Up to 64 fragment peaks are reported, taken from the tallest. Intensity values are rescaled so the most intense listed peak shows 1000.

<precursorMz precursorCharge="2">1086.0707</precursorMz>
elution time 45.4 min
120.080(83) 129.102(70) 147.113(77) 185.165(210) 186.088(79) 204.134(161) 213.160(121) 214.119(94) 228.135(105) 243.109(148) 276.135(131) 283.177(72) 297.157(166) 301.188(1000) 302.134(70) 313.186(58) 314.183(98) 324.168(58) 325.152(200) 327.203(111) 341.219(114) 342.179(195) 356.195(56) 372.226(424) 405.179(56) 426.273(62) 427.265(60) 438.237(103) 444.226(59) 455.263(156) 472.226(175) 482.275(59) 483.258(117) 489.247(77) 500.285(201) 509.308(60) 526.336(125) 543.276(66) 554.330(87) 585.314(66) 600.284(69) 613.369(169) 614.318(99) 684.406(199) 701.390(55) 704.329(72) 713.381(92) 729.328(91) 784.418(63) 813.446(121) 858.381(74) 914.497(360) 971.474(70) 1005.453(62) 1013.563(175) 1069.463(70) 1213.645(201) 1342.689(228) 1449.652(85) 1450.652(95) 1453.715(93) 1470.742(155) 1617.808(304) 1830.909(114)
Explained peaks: 147.113 is y1+ +K, 204.134 is y2+ +G, 301.188 is y3+ +P, 372.226 is y4+ +A, 500.285 is y5+ +Q, 613.369 is y6+ +L, 684.406 is y7+ +A, 813.446 is y8+ +E, 914.497 is y9+ +T, 1013.563 is y10+ +V, 1213.645 is y12+ +EA, 1342.689 is y13+ +E, 1470.742 is y14+ +Q, 1617.808 is y15+ +F, 1830.909 is y18+ +GGV, 213.160 is b2+ +LV, 341.219 is b3+ +Q, 455.263 is b5+ +GG, 554.330 is b6+ +V, 701.390 is b7+ +F, 129.102 is y1-H2O+, 283.177 is y3-H2O+, 483.258 is y5-NH3+, 1453.715 is y14-NH3+, 971.474 is y19-NH3++, 438.237 is b5-NH3+, 185.165 is a2+, 427.265 is a5+, 526.336 is a6+, 186.088 is int(QG), 214.119 is int(GGV), 228.135 is int(VQ), 243.109 is int(QGG), 276.135 is int(FQ), 297.157 is int(QAP), 302.134 is int(TEA), 313.186 is int(ALQ), 342.179 is int(VQGG), 405.179 is int(FQE), 120.080 is F immonium
Candidates, best first:
* LVQGGVFQEEAVTEALQAPGK (confidence 0.99)
Modifications: none
Formula: C96H155N25O32
Monoisotopic mass: 2170.1270 Da
Precursor error: -0.1 ppm
Source protein: 5-oxoprolinase (Oplah, Q8K010)
Protein's organism: Mus musculus
Order taken from the database: L1-V2, E10-A11

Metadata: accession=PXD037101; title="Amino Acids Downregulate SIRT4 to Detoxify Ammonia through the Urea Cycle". The sample comes from Mus musculus. Sample details: material: liver; extract: carbamyl-lysine peptide immunoenrichment. Cleaved with trypsin. Instrument: Orbitrap Fusion Lumos, HCD.